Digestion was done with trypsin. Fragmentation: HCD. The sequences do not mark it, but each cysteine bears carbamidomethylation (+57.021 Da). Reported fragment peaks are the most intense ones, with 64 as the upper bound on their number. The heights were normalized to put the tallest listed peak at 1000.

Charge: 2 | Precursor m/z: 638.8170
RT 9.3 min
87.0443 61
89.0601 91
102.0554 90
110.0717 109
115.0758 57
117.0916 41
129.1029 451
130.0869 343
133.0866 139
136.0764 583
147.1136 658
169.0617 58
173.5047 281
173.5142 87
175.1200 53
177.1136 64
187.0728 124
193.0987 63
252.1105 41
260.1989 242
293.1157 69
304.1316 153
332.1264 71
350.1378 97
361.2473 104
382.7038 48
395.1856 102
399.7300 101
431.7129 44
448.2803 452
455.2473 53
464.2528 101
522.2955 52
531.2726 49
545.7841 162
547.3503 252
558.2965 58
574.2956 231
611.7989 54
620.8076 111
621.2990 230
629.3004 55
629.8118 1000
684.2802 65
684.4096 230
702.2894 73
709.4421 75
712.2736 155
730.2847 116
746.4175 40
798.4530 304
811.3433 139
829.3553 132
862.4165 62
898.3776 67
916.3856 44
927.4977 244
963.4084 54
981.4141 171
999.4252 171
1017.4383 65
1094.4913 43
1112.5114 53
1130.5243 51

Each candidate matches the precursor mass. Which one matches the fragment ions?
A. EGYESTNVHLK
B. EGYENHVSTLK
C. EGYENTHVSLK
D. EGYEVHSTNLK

Final answer: B, EGYENHVSTLK. Matches among the b and y ions: 12 for A, 19 for B, 13 for C and 12 for D.

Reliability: very high, 99%
Peak assignments: {"precursor-H2O^2": 629.8118, "y1": 147.1136, "imm Y": 136.0764, "y4": 448.2803, "y1-H2O": 129.1029, "y1-NH3": 130.0869, "y7": 798.4530, "y5": 547.3503, "y8": 927.4977, "y2": 260.1989, "y10^2": 574.2956, "y6": 684.4096, "b9-H2O": 999.4252, "y9^2": 545.7841, "b6-H2O": 712.2736, "b7-H2O": 811.3433, "b7": 829.3553, "b2": 187.0728, "b6": 730.2847, "imm H": 110.0717, "y3": 361.2473, "y8^2": 464.2528, "y7^2": 399.7300, "b3": 350.1378, "a1": 102.0554, "a6": 702.2894, "b3-H2O": 332.1264, "int YE": 293.1157, "b8-H2O": 898.3776, "b9": 1017.4383, "b2-H2O": 169.0617, "b10-H2O": 1112.5114, "y8-H2O^2": 455.2473, "b10": 1130.5243, "b8": 916.3856, "int NH": 252.1105}